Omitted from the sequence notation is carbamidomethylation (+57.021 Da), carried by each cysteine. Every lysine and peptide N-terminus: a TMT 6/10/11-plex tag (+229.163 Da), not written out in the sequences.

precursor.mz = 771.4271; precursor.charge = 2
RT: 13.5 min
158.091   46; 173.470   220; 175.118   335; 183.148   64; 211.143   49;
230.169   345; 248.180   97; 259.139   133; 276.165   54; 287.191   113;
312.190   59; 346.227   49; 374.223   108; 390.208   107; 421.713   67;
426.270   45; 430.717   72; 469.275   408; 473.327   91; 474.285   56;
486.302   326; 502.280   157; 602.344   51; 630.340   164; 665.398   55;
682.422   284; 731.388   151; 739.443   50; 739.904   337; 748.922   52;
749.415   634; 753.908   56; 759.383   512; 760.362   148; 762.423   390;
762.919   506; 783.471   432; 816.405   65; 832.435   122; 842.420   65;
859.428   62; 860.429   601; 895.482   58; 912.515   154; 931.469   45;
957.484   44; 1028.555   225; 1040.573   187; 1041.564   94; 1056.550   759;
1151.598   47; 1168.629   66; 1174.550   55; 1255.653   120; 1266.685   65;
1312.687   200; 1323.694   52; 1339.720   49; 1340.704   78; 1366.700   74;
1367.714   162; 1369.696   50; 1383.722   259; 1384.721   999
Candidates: {"GSQQETPVPLTR": "99%"}
PTMs: only the fixed ones; Monoisotopic mass: 1540.8412 Da; Precursor mass error: -1.0 ppm; Intensity explained: 64%; Cleavages seen: 10 of 11; Protein match: Dihydrolipoamide acetyltransferase component of pyruvate dehydrogenase complex (CTHT_0009610, G0S0D3); Residues: 262-273; Organism: Chaetomium thermophilum; Termini: one end was not made by the enzyme
Assigned peaks:
158.091 y1-NH3
175.118 y1
183.148 int(PL-CO)
211.143 int(PL)
230.169 tag ion
259.139 y2-NH3
276.165 y2
287.191 b1
312.190 int(PLT)
346.227 a2
374.223 b2
469.275 y4-NH3
474.285 a3
486.302 y4
502.280 b3
602.344 a4
630.340 b4
665.398 y6-NH3
682.422 y6
731.388 a5
759.383 b5
762.423 prec-H2O^2
762.919 prec-NH3^2
783.471 y7
832.435 a6
842.420 b6-H2O
860.429 b6
895.482 y8-NH3
912.515 y8
957.484 b7
1028.555 a8
1040.573 y9
1056.550 b8
1151.598 y10-NH3
1168.629 y10
1255.653 y11
1266.685 b10

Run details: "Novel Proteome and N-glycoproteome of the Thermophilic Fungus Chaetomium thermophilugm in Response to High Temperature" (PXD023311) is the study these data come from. Material from Thermochaetoides thermophila was analysed. Conditions of this sample: strain: CGMCC 3.17990; material: mycelium; medium: CCM medium; time: 3 days growth; temperature: 30, 50 and 55 °C mixed in one TMT set; fraction: 17. The peptides result from digestion with trypsin. Fragmentation: HCD; instrument: Q Exactive Plus.